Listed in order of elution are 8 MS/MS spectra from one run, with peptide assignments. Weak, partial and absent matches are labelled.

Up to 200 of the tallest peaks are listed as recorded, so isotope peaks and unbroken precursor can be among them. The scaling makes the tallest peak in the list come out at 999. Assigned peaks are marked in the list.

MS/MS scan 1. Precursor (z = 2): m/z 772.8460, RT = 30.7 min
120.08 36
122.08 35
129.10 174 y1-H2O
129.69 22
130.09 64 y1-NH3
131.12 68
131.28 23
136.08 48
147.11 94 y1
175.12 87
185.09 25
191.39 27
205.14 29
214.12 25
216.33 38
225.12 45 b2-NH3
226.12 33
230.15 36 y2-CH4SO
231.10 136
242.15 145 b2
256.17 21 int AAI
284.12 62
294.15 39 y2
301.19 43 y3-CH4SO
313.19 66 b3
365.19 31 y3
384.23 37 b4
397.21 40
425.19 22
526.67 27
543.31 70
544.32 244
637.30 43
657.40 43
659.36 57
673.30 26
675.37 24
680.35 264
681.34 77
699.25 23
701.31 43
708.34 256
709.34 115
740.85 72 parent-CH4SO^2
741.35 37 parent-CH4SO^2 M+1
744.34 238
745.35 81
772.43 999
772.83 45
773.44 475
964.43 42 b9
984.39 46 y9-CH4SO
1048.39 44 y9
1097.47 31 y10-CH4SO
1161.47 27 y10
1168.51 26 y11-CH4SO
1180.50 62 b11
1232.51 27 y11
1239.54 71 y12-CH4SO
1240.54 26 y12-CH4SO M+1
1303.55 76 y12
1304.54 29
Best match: LQAAINTDDTDAM[+15.9949]K, carrying a sodium ion in place of a proton (+21.982 Da) at an undetermined site
Chance of being right: 90%

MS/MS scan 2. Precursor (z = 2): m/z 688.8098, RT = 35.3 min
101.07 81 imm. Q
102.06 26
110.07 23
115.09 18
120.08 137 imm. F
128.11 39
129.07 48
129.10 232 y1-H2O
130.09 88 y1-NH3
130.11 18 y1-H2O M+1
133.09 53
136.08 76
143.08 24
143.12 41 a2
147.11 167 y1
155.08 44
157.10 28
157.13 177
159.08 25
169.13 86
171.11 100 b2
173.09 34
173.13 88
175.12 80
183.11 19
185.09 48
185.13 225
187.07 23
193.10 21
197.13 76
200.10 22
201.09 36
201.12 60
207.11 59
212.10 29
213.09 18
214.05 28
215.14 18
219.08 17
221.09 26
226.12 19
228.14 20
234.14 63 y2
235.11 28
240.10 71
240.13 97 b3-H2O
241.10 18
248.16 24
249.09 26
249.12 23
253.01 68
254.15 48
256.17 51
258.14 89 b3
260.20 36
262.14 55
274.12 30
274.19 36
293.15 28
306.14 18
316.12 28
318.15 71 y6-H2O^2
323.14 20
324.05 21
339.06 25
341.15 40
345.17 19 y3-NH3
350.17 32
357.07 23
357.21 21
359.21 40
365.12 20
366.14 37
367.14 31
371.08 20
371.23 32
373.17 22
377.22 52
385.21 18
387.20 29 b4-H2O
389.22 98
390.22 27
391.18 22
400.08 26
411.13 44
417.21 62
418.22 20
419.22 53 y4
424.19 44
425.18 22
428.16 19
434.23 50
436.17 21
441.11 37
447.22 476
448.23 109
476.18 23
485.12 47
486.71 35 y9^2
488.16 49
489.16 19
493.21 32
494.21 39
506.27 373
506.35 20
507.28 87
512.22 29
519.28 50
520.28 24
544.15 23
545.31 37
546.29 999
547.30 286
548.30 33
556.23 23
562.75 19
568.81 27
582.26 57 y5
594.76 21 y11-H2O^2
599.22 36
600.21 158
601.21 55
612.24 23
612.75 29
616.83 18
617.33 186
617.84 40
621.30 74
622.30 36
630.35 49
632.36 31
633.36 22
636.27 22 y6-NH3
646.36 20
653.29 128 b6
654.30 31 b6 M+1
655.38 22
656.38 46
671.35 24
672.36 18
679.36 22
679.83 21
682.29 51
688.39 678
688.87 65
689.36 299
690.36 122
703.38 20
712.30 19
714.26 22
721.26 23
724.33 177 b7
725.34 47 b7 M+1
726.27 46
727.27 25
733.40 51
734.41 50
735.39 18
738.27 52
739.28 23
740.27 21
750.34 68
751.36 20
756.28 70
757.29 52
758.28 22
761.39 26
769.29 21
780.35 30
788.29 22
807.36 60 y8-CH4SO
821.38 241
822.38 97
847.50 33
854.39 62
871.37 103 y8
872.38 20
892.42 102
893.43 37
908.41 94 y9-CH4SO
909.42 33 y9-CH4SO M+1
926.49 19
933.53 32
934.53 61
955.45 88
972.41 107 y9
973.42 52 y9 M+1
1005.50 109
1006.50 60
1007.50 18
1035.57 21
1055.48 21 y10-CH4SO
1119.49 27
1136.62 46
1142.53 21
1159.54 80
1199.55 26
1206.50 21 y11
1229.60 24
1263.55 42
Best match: IGSFTM[+15.9949]AAM[+31.9898]GQSK
Chance of being right: 90%
Calculated monoisotopic mass: 1375.6112 Da
Precursor error: -4.5 ppm

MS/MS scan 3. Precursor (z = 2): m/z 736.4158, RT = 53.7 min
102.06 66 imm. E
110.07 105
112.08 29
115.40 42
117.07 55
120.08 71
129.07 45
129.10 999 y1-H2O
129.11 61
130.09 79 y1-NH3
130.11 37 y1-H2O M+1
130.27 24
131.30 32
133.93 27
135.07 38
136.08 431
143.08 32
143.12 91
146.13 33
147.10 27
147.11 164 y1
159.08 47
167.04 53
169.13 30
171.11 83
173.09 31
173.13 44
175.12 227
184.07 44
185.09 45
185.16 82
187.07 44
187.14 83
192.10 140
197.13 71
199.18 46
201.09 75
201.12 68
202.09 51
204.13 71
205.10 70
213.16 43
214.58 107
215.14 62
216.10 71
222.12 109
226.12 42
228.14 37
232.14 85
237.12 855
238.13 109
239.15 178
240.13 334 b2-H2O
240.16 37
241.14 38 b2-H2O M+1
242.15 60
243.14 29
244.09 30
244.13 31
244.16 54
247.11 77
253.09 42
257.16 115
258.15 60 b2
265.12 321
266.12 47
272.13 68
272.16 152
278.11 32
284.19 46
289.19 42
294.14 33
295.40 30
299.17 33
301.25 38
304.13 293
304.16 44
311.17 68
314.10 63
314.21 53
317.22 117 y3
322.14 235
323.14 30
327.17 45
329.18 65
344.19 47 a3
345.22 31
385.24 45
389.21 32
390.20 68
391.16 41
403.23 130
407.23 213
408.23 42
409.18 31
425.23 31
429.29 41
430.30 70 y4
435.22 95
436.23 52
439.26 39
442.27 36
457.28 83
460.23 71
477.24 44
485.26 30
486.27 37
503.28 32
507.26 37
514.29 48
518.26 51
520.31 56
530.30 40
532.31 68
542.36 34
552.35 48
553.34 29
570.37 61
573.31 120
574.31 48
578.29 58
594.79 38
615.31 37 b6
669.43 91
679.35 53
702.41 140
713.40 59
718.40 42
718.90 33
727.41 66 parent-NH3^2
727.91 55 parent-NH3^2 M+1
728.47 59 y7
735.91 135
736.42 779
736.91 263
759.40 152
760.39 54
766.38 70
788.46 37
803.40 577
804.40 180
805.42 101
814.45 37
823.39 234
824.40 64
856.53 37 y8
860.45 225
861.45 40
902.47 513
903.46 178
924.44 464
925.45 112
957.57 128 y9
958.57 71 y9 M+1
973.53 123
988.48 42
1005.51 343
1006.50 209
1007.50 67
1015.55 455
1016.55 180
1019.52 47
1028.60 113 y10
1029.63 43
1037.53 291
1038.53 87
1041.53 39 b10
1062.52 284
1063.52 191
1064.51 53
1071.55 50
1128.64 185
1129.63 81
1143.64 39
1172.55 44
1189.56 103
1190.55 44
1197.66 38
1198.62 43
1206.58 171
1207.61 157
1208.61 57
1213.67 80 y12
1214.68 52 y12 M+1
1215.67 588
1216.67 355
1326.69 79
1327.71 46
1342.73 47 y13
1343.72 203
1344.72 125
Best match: KENAATQGLQLGLK as its M+1 isotope
Chance of being right: 75%
Could also be: KEN[+0.9840]AATQGLQLGLK [5%]

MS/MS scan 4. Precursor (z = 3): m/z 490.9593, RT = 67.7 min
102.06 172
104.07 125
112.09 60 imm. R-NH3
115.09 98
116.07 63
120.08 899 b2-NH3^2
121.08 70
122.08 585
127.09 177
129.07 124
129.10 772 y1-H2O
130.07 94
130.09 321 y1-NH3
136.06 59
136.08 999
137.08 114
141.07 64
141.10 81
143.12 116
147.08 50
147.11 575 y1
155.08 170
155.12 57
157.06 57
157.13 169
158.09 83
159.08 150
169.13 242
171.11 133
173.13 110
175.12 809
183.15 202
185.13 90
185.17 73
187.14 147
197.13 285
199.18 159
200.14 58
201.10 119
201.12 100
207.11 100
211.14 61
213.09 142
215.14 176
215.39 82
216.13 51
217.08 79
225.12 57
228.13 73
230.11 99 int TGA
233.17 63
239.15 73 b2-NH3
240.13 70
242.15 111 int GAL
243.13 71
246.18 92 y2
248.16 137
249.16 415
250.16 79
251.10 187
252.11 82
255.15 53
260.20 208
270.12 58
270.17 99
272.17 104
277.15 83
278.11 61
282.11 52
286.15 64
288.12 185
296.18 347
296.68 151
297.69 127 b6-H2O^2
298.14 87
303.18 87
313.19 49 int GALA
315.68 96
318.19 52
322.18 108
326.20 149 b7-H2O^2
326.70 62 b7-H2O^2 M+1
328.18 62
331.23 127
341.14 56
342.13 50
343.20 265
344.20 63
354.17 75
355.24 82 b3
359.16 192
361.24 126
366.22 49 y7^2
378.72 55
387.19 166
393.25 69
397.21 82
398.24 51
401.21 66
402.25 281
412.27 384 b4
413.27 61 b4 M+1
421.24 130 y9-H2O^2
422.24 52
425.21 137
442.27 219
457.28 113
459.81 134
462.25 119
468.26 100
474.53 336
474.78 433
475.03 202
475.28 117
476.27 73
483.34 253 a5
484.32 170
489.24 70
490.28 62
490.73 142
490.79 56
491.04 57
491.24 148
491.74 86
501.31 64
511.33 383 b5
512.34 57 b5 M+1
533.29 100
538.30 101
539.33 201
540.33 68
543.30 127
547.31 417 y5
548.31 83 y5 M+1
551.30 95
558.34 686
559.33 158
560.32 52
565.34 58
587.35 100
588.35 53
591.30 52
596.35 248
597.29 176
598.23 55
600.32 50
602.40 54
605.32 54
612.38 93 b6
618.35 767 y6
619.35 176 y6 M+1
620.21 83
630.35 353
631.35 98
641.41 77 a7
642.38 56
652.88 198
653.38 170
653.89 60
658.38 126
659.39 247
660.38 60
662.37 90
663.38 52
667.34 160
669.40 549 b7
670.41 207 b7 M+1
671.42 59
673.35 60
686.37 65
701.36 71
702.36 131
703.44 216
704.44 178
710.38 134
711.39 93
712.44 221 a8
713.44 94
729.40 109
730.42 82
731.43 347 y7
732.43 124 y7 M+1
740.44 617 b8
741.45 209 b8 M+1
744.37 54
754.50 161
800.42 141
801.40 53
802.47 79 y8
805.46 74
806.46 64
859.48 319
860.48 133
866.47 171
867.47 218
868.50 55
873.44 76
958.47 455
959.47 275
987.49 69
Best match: RVVGVTGALASE[+14.0157]AVK
Chance of being right: 35%

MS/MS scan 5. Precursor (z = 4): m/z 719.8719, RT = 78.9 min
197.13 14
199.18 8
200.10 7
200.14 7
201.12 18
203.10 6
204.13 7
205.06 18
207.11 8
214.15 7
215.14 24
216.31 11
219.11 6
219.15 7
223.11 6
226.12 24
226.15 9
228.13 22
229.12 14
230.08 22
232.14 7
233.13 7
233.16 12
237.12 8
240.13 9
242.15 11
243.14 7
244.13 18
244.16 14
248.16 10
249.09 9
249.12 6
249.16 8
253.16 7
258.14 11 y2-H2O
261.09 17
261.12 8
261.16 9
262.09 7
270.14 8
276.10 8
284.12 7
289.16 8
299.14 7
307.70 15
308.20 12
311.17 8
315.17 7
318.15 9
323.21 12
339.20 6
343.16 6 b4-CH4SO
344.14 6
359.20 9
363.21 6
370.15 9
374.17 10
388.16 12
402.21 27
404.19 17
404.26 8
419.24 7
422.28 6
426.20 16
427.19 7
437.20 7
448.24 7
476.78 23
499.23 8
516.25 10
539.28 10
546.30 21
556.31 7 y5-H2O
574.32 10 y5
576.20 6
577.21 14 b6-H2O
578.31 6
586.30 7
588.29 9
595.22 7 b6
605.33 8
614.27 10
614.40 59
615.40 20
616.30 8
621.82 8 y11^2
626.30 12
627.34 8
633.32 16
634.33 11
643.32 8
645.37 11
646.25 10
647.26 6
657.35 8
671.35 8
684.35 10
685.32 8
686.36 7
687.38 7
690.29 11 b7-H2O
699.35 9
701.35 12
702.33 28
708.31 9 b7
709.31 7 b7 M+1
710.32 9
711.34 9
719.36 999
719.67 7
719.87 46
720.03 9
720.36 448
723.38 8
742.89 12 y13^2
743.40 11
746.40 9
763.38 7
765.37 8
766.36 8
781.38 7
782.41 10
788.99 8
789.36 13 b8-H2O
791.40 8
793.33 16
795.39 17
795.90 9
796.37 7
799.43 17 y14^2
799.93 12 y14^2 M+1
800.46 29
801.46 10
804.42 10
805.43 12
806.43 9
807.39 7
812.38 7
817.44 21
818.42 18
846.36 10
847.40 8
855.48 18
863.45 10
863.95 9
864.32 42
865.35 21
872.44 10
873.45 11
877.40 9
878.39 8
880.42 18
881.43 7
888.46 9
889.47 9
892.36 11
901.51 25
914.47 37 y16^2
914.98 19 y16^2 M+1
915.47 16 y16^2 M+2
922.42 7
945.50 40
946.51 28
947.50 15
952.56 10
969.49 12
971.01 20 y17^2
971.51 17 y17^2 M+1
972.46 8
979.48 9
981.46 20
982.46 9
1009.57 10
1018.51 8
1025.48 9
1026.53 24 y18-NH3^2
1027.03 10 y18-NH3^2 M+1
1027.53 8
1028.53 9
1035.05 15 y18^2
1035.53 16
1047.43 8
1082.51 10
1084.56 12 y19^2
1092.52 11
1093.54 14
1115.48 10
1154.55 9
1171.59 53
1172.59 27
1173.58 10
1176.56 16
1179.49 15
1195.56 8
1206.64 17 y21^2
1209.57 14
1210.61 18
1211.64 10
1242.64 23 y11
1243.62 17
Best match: ASTM[+15.9949]GMIVQLTELNKEPEANKNALEK as its M+1 isotope
Chance of being right: 65%
Could also be: ASTMGM[+15.9949]IVQLTELNKEPEANKNALEK as its M+1 isotope [25%]

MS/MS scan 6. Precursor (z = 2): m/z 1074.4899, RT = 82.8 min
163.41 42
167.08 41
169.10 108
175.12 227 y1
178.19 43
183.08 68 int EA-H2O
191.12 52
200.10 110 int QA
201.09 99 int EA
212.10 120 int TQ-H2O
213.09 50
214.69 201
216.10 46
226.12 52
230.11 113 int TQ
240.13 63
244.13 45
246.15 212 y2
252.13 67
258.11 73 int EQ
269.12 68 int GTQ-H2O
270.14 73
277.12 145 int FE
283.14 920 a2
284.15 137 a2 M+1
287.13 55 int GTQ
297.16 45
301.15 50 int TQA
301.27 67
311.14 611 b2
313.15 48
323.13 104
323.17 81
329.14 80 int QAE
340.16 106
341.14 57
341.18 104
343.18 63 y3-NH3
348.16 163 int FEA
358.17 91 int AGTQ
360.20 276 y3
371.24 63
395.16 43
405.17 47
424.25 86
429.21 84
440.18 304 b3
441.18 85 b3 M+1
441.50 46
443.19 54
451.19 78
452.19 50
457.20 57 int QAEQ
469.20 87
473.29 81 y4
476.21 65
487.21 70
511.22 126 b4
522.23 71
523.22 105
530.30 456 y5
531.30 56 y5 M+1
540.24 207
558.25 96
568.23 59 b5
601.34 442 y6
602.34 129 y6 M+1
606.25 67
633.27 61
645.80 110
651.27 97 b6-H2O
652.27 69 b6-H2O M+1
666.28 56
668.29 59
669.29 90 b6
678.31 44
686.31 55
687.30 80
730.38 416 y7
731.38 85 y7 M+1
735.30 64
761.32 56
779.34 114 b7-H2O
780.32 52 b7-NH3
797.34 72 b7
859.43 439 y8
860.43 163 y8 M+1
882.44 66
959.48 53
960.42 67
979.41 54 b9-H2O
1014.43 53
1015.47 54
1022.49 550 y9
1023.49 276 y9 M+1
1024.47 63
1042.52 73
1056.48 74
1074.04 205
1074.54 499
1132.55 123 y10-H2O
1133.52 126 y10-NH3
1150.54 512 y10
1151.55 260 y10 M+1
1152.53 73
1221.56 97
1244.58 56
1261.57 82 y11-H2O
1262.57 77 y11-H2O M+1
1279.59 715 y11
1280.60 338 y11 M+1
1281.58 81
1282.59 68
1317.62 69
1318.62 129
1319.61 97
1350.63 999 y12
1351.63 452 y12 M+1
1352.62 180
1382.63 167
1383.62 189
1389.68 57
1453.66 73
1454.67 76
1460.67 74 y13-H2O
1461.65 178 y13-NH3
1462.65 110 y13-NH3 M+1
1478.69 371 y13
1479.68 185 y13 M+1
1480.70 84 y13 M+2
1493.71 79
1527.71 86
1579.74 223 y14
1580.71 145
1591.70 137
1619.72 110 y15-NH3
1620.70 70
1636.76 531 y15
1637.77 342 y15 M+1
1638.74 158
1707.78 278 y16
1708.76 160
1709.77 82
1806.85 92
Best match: YFEAGTQAEQYEEAGLNAR as its M+1 isotope
Chance of being right: 99%
Calculated monoisotopic mass: 2145.9603 Da

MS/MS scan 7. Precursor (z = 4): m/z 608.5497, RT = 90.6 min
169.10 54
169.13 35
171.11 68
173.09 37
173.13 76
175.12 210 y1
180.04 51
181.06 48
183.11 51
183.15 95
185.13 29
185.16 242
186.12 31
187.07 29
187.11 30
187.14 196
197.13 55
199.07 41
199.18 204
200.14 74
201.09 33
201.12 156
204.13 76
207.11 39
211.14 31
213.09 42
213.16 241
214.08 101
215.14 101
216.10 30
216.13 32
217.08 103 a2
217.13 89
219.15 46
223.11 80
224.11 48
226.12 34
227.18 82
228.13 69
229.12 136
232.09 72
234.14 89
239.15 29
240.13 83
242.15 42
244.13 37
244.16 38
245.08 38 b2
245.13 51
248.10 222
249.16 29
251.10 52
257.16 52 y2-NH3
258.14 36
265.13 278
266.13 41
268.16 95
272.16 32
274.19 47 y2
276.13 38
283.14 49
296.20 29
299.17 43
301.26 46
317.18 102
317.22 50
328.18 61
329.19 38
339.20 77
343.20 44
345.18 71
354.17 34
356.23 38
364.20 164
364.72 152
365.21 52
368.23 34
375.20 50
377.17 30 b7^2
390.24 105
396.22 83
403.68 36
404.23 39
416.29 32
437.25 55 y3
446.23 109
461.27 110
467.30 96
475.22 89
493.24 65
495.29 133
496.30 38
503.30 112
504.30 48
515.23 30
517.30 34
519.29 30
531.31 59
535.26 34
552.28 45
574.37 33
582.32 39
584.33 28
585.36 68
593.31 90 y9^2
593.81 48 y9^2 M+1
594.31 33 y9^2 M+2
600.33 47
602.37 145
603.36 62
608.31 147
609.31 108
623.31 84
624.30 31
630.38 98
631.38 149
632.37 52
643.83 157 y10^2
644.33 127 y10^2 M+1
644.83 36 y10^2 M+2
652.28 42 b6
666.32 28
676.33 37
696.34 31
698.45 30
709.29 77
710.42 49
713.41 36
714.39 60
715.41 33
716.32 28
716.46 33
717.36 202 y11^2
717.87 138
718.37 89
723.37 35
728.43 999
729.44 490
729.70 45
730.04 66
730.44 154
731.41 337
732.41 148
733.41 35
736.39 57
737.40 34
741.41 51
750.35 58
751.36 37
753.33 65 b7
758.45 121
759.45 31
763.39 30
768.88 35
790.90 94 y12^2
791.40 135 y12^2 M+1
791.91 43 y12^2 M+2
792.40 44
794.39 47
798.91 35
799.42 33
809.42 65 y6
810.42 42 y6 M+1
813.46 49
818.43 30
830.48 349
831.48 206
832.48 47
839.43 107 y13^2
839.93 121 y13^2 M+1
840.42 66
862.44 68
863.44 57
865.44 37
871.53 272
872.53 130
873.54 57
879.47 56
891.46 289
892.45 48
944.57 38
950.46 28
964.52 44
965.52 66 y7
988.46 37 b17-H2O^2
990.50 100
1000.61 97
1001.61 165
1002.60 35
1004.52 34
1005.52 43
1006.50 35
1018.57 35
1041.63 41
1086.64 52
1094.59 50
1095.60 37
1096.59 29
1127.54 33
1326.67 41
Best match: DEGGRHTPFFTGYRPQFYVR as its M+1 isotope
Chance of being right: 90%
Calculated monoisotopic mass: 2429.1665 Da

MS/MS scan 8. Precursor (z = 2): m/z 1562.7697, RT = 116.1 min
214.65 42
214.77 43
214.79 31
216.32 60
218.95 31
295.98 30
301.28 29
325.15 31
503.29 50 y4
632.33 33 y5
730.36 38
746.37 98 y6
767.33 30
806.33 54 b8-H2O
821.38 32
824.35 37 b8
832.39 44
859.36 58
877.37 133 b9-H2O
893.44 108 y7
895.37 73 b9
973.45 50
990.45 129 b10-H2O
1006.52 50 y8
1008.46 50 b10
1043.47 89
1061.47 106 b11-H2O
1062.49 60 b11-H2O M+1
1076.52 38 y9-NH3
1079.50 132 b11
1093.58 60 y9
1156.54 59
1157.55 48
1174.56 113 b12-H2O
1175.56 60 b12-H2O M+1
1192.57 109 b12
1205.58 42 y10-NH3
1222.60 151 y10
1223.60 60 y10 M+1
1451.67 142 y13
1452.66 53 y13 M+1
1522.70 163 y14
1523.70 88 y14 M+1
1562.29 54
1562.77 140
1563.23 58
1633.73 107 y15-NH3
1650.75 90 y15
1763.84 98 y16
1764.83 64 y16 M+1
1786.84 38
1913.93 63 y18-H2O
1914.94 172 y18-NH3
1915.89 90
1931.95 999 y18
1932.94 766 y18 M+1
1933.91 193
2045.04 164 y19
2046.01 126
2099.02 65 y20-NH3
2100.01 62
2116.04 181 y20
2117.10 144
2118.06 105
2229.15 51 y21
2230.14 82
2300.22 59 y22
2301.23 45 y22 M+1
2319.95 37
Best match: GTTTGYDQAIALPALQAGGDESLFNENNKK as its M+1 isotope
Chance of being right: 99%
Calculated monoisotopic mass: 3122.5156 Da

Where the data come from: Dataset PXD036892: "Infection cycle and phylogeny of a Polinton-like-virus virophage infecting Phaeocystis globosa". Sample details: method: Q Exactive HF. Cleaved with trypsin. Precursors were fragmented using HCD.